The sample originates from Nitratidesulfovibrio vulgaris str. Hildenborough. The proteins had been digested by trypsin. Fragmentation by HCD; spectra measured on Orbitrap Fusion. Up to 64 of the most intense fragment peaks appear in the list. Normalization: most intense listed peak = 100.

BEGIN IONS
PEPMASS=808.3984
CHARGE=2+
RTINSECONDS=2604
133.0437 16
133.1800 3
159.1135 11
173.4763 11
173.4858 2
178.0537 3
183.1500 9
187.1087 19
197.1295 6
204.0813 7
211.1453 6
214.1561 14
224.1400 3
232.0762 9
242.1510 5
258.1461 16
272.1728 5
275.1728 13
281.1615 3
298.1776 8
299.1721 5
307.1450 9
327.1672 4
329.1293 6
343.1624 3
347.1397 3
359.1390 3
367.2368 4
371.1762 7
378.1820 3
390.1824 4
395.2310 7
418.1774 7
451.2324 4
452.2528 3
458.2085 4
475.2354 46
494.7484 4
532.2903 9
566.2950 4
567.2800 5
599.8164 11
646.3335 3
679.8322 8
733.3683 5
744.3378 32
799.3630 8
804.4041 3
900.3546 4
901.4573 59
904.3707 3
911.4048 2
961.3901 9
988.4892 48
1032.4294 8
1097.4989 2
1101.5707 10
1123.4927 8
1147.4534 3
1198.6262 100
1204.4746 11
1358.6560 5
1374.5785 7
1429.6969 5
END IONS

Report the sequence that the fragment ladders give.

Neutral mass 1614.782 Da (precursor m/z 808.3984, 2+).

y series (read from the C-terminus; start 19.018, water plus a proton):
y2 272.1728: +253.1550 = a gap that may be P + R (this step gives no order)
y4 532.2903: +260.1175 = a gap that may be L/I + M(+15.99), or P + Y (this step gives no order)
y5 646.3335: +114.0432 = N
y6 733.3683: +87.0348 = S
y7 804.4041: +71.0358 = A
y8 901.4573: +97.0532 = P
y9 988.4892: +87.0319 = S
y10 1101.5707: +113.0815 = L/I
y11 1198.6262: +97.0555 = P
y12 1358.6560: +160.0298 = C(+57.02)
y13 1429.6969: +71.0409 = A
MH+ - last y ion: 186.09 = a gap that may be W, or S + V (this step gives no order)

b fragments, read from the N-terminus, starting with one proton (1.007):
b2 187.1087: +186.1014 = a gap that may be S + V (this step gives no order)
b3 258.1461: +71.0374 = A
b4 418.1774: +160.0313 = C(+57.02)

From these steps alone: {186.1014}AC(+57.02)PLSPASN{260.1175}{253.1550}. L = Leu or Ile.

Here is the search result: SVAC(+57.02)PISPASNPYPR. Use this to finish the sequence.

- SV: calculated 186.100, observed 186.1014
- PY: calculated 260.116, observed 260.1175
- PR: calculated 253.154, observed 253.1550
Whole peptide: calculated 1614.782 Da, measured 1614.782.

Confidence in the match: confident
Assigned peaks: 272.1728 y2 | 532.2903 y4 | 646.3335 y5 | 733.3683 y6 | 804.4041 y7 | 901.4573 y8 | 451.2324 y8++ | 988.4892 y9 | 494.7484 y9++ | 1101.5707 y10 | 1198.6262 y11 | 599.8164 y11++ | 1358.6560 y12 | 679.8322 y12++ | 1429.6969 y13 | 187.1087 b2 | 258.1461 b3 | 418.1774 b4 | 159.1135 a2 | 390.1824 a4 | 183.1500 int(PI-CO) | 204.0813 int(AC(+57.02)-CO) | 211.1453 int(PI) | 232.0762 int(AC(+57.02)) | 298.1776 int(PIS) | 329.1293 int(AC(+57.02)P) | 343.1624 int(SPAS) | 371.1762 int(C(+57.02)PI) | 395.2310 int(PISP) | 458.2085 int(C(+57.02)PIS) | 133.0437 imm(C(cam))